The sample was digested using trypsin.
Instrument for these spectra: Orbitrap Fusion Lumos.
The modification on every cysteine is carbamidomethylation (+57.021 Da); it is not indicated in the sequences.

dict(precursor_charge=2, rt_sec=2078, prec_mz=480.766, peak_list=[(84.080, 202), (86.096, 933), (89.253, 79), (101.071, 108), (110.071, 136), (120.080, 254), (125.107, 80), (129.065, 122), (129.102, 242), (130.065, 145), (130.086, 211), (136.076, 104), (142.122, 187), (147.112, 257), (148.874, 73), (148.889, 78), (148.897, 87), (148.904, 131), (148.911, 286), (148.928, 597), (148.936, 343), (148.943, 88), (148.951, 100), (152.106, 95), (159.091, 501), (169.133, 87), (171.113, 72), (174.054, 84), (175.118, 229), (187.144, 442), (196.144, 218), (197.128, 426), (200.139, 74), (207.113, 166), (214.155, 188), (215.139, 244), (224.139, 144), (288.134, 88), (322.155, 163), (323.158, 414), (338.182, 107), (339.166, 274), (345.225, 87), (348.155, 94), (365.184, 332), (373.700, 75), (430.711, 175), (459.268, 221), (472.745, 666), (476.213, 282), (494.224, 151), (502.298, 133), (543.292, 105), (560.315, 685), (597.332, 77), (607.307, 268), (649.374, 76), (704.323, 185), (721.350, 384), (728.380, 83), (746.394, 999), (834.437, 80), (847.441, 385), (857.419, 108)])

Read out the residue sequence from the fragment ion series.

In neutral form, the 2+ precursor at m/z 480.766 has a mass of 959.517 Da.

The y ions, taken from the C-terminus, build up from water plus a proton (19.018):
y1 175.118: +156.100 = R
y3 345.225: +170.107 = perhaps A + V, or G + L/I (order unknown)
y4 459.268: +114.043 = N
y5 560.315: +101.047 = T
y6 746.394: +186.079 = W
y7 847.441: +101.047 = T
The whole peptide (MH+) lies 113.08 above the last y ion, matching L/I

What the steps support is LTWTN<gap 170.107>R; they leave the rest open. Mass does not tell L from I, so L stands for either.

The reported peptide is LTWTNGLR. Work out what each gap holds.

Gap 170.107 -> GL (170.106)
Its calculated mass is 959.519 Da, and the precursor gives 959.517.

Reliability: very high
Labelled peaks: 86.10 = Imm-L/I; 159.09 = Imm-W; 175.12 = y_1; 187.14 = a_2; 197.13 = b_2-18; 215.14 = b_2; 345.23 = y_3; 365.18 = y_6-17(2+); 373.70 = y_6(2+); 459.27 = y_4; 543.29 = y_5-17; 560.32 = y_5; 728.38 = y_6-18; 746.39 = y_6; 847.44 = y_7